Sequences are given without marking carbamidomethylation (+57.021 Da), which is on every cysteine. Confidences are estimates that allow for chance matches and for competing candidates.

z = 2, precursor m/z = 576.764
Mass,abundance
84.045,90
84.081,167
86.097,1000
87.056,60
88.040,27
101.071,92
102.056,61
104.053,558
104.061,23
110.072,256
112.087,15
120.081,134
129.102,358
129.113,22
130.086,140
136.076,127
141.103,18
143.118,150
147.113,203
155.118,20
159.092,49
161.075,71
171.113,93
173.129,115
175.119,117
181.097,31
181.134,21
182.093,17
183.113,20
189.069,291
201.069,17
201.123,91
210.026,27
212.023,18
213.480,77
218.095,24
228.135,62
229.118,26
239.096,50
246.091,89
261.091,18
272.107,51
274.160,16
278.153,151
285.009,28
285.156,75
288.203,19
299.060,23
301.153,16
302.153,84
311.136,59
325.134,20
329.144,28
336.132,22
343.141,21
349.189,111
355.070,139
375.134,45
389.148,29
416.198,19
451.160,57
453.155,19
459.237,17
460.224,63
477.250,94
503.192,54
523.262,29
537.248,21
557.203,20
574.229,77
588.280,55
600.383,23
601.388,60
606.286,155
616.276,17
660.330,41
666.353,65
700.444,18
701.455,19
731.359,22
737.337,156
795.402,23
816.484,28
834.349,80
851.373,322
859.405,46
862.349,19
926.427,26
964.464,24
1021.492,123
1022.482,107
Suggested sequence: MGINMEQAMK 99%
Matched intensity: 69% | Bonds covered: 9 of 9 | Observed mass: 1151.513 Da | Order not shown by the fragments: none
Peak assignments: y1 147.11, y2 278.15, y3 349.19, y4 477.25, y5 606.29, y6 737.34, y7 851.37, y8 964.46, y9 1021.49, b2 189.07, b3 302.15, b4 416.20, y1-H2O 129.10, y1-NH3 130.09, y4-H2O 459.24, y4-NH3 460.22, y5-H2O 588.28, y7-NH3 834.35, a2 161.08, a3 274.16, int GI-CO 143.12, int GI 171.11, int NM-CO 218.10, int IN 228.14, int NM 246.09, int ME 261.09, int GIN 285.16, int EQA-H2O 311.14, int EQA 329.14, int NME 375.13, int MEQ 389.15, int NMEQ 503.19, imm. E-H2O 84.05, imm. K-NH3 84.08, imm. L/I 86.10, imm. N 87.06, imm. Q 101.07, imm. E 102.06, imm. M 104.05

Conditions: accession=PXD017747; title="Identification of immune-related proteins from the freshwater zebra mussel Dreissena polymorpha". Species: Dreissena polymorpha. Hemolymph centrifuged into hemocytes (Tri-reagent extraction) and plasma (acetone precipitation); short SDS-PAGE migration, single band, trypsin digestion; nanoLC C18 90 min gradient, Q Exactive HF data-dependent Top20, spectral counting. The peptides result from digestion with trypsin. Analysis was carried out on Q Exactive HF.